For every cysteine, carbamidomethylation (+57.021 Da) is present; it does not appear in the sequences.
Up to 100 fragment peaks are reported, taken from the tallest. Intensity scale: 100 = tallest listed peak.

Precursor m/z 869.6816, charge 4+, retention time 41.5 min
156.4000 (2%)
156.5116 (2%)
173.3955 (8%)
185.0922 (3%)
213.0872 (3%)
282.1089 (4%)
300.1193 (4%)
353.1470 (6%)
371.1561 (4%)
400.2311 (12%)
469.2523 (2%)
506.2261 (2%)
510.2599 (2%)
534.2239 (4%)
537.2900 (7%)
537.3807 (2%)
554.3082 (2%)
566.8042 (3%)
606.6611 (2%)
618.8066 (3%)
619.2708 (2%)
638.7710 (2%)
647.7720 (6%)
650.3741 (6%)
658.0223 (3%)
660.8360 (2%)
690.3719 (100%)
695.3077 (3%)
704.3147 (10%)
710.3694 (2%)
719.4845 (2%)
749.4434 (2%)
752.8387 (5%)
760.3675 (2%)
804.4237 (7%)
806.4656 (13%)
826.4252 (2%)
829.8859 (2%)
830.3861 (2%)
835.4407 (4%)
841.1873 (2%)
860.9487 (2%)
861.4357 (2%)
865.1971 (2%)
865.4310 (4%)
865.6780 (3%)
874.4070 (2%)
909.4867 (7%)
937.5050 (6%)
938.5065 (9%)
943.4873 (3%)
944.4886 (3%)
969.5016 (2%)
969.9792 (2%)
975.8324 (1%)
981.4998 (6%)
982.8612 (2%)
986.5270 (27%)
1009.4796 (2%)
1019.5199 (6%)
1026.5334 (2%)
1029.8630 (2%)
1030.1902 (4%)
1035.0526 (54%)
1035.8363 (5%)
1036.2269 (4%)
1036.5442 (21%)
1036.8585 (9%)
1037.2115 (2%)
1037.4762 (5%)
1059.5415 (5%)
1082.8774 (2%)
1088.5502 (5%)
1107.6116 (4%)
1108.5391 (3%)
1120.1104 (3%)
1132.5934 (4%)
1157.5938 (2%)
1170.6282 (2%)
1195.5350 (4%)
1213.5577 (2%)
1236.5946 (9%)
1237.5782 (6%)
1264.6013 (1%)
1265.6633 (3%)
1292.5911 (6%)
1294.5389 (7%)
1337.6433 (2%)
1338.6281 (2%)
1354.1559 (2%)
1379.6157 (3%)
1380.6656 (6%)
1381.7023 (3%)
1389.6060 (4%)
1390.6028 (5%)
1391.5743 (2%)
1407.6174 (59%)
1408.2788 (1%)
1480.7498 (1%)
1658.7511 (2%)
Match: DPSAYNTYSHTGLPPGPIGAVDSAGLMGVLHPQR
ID confidence: very high
Other possibilities: nothing close
Formula: C153H235N43O48S
Calculated mass: 3474.6990 Da
Precursor error: -0.5 ppm
Share of listed intensity explained: 70%
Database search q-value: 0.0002
Organism: Ferrimicrobium acidiphilum
Observed mass: 3474.697 Da
Residues the ladder does not order: D1-P2, T7-H10, P15-G16, P17-I18, G19-A24, P32-R34
Fragment annotation:
m/z 185.0922: a2
m/z 213.0872: b2
m/z 282.1089: b3-H2O
m/z 300.1193: b3
m/z 353.1470: b4-H2O
m/z 371.1561: b4
m/z 400.2311: y3
m/z 469.2523: y8++
m/z 506.2261: a5
m/z 534.2239: b5
m/z 537.2900: y4
m/z 554.3082: y10++
m/z 606.6611: y18+++
m/z 638.7710: b12-H2O++
m/z 647.7720: b12++
m/z 650.3741: y5
m/z 658.0223: y20+++
m/z 690.3719: y21+++
m/z 695.3077: b13-H2O++
m/z 704.3147: b13++
m/z 749.4434: y6
m/z 752.8387: b14++
m/z 804.4237: y16++
m/z 806.4656: y7
m/z 829.8859: b16++
m/z 830.3861: b16++ isotope
m/z 865.4310: precursor-NH3++++
m/z 865.6780: precursor-NH3++++ isotope
m/z 909.4867: y18++
m/z 937.5050: y8
m/z 943.4873: y28+++
m/z 981.4998: y29+++
m/z 986.5270: y20++
m/z 1026.5334: y21-NH3++
m/z 1035.0526: y21++
m/z 1059.5415: y31+++
m/z 1088.5502: y32+++
m/z 1107.6116: y10
m/z 1120.1104: y23++
m/z 1170.6282: y24++
m/z 1213.5577: b25++
m/z 1294.5389: b12
m/z 1379.6157: a13
m/z 1389.6060: b13-H2O
m/z 1390.6028: b13-NH3
m/z 1407.6174: b13
m/z 1658.7511: b16

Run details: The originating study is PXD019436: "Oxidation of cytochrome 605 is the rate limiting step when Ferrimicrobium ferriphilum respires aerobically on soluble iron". The origin of the sample is Ferrimicrobium acidiphilum DSM 19497. Sample conditions: run type: fraction series; strain: DSM 19497; material: cells; fraction: basic reverse phase fraction 03. Cleaved with trypsin. Data were collected with HCD fragmentation on Orbitrap Fusion.